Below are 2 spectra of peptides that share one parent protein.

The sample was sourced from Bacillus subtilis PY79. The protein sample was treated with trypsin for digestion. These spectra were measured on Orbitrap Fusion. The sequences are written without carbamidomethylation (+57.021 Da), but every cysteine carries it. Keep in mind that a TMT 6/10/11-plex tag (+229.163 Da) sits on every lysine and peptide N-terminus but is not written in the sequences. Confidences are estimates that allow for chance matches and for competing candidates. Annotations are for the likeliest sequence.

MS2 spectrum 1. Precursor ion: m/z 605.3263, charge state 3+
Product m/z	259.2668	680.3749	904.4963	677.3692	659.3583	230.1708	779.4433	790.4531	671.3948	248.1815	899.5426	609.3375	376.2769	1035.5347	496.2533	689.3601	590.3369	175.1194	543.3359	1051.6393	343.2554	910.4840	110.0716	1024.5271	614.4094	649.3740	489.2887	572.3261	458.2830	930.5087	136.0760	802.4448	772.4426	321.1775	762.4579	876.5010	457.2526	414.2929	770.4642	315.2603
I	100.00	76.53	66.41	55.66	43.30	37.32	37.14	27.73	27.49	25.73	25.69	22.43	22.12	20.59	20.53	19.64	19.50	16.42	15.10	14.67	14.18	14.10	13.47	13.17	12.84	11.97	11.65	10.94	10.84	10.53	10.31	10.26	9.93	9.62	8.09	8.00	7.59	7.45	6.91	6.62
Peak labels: 136.0760 -> immonium Y, 175.1194 -> y1, 230.1708 -> cleaved tag, 489.2887 -> b3, 496.2533 -> y4, 572.3261 -> b4-H2O, 590.3369 -> b4, 609.3375 -> y5, 649.3740 -> a5, 659.3583 -> b5-H2O, 677.3692 -> b5, 680.3749 -> y6, 762.4579 -> a6, 772.4426 -> b6-H2O, 779.4433 -> y7, 790.4531 -> b6, 876.5010 -> a7, 904.4963 -> b7, 910.4840 -> y8, 1024.5271 -> y9, 1035.5347 -> b8
Peptide matches: {"GTTTSLNMVALSYAR": 0.99}

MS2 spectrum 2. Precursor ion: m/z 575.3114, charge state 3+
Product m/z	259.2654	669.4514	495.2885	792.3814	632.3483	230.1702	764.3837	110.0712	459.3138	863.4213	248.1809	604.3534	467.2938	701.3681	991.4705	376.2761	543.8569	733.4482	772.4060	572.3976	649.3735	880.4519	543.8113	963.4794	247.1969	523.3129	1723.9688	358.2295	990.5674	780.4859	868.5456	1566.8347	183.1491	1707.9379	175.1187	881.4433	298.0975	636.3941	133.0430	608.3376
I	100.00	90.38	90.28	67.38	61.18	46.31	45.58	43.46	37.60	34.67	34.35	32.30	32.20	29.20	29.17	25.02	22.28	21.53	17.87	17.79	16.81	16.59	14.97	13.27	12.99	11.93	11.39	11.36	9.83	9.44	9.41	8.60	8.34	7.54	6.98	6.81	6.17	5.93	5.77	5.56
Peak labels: 110.0712 -> immonium H, 133.0430 -> immonium C(cam), 230.1702 -> cleaved tag, 298.0975 -> internal HC, 358.2295 -> b2, 376.2761 -> y1, 459.3138 -> y2-CH4SO, 467.2938 -> a3, 495.2885 -> b3, 523.3129 -> y2, 572.3976 -> y3-CH4SO, 604.3534 -> a4, 632.3483 -> b4, 636.3941 -> y3, 669.4514 -> y4-CH4SO, 733.4482 -> y4, 764.3837 -> a5, 792.3814 -> b5, 863.4213 -> b6, 868.5456 -> y6-CH4SO, 963.4794 -> a7, 991.4705 -> b7
Peptide matches: {"AGHHCAQPLM[Oxidation]K": 0.99}

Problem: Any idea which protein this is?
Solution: Cysteine desulfurase SufS (sufS, O32164).

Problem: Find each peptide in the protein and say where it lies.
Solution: GTTTSLNMVALSYAR (91-105), AGHHCAQPLMK (357-367).

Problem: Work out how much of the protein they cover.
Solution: Of 406 residues, they cover 26 (6%).